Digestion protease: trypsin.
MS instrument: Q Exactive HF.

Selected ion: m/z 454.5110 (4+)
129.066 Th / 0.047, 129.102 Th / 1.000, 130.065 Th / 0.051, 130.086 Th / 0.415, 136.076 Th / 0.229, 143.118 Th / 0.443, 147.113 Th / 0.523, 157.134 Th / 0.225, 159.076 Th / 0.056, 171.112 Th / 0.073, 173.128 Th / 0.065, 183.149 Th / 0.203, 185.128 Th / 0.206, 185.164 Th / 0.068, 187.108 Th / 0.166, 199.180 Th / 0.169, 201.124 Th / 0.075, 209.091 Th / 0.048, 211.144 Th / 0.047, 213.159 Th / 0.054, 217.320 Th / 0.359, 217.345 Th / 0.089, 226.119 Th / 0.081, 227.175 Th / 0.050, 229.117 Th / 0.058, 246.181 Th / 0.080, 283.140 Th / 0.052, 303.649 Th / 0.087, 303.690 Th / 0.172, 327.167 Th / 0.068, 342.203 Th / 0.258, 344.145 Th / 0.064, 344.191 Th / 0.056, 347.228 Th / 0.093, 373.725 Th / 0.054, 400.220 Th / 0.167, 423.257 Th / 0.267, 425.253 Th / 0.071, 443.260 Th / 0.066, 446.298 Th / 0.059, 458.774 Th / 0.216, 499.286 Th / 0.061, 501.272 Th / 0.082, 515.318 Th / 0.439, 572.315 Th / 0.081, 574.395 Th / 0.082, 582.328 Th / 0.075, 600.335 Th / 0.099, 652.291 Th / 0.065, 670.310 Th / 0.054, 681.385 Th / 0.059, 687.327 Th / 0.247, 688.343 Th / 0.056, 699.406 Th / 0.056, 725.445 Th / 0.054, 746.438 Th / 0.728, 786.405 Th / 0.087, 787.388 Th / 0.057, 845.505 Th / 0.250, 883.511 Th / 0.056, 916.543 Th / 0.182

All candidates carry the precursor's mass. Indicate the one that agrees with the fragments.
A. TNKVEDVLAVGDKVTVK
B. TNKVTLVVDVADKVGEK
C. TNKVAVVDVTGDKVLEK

A, sequence TNKVEDVLAVGDKVTVK. Count of matched b and y ions: 16 for A, 3 for B and 3 for C.

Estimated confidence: 0.99
Assigned peaks: 129.102 (y1-H2O), 130.086 (y1-NH3), 143.118 (int. AV-CO), 147.113 (y1), 157.134 (int. LA-CO), 171.112 (int. AV), 173.128 (int. VT-CO), 185.128 (int. LA), 185.164 (int. VL-CO), 201.124 (int. VT), 213.159 (int. VL), 229.117 (int. VE), 246.181 (y2), 327.167 (b3-NH3), 344.145 (int. VED), 344.191 (b3), 347.228 (y3), 373.725 (y7^2), 400.220 (int. VGDK), 423.257 (y8^2), 425.253 (b4-H2O), 443.260 (b4), 446.298 (y4), 458.774 (y9^2), 515.318 (y10^2), 574.395 (y5), 670.310 (b6-NH3), 687.327 (b6), 746.438 (y7), 786.405 (b7), 845.505 (y8), 916.543 (y9)